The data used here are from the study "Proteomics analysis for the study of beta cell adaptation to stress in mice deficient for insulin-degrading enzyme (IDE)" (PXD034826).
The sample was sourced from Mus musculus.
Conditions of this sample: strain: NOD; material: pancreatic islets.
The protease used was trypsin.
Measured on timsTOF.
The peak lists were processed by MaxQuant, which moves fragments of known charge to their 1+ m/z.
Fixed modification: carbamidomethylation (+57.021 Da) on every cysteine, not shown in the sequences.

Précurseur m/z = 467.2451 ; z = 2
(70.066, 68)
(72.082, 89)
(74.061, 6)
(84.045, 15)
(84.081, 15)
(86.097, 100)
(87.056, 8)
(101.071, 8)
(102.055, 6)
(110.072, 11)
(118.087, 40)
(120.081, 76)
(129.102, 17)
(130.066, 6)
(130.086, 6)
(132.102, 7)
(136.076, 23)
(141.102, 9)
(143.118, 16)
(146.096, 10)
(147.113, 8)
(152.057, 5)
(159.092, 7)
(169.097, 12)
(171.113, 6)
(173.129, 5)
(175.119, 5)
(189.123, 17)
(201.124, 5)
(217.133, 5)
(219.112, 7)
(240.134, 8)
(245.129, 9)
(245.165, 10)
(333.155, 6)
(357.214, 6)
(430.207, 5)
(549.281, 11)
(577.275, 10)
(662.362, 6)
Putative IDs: {"FANPFPAAV": "99%"}
Mods: none
Monoisotopic mass: 932.4756 Da
Precursor mass error: +0.0 ppm
Matched intensity: 57%
Bonds covered: 6 of 8
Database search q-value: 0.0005
Neutral mass: 932.476 Da
Peaks accounted for:
(70.066, 68) (imm. P)
(72.082, 89) (imm. V)
(74.061, 6) (?)
(84.045, 15) (?)
(84.081, 15) (?)
(86.097, 100) (?)
(87.056, 8) (imm. N)
(101.071, 8) (?)
(102.055, 6) (?)
(110.072, 11) (?)
(118.087, 40) (y1)
(120.081, 76) (imm. F)
(129.102, 17) (?)
(130.066, 6) (?)
(130.086, 6) (?)
(132.102, 7) (?)
(136.076, 23) (?)
(141.102, 9) (int(PA-28))
(143.118, 16) (?)
(146.096, 10) (?)
(147.113, 8) (?)
(152.057, 5) (?)
(159.092, 7) (?)
(169.097, 12) (int(PA))
(171.113, 6) (y2-18)
(173.129, 5) (?)
(175.119, 5) (?)
(189.123, 17) (y2)
(201.124, 5) (?)
(217.133, 5) (int(PF-28))
(219.112, 7) (b2)
(240.134, 8) (int(PAA))
(245.129, 9) (int(PF))
(245.165, 10) (?)
(333.155, 6) (b3)
(357.214, 6) (y4)
(430.207, 5) (b4)
(549.281, 11) (a5)
(577.275, 10) (b5)
(662.362, 6) (?)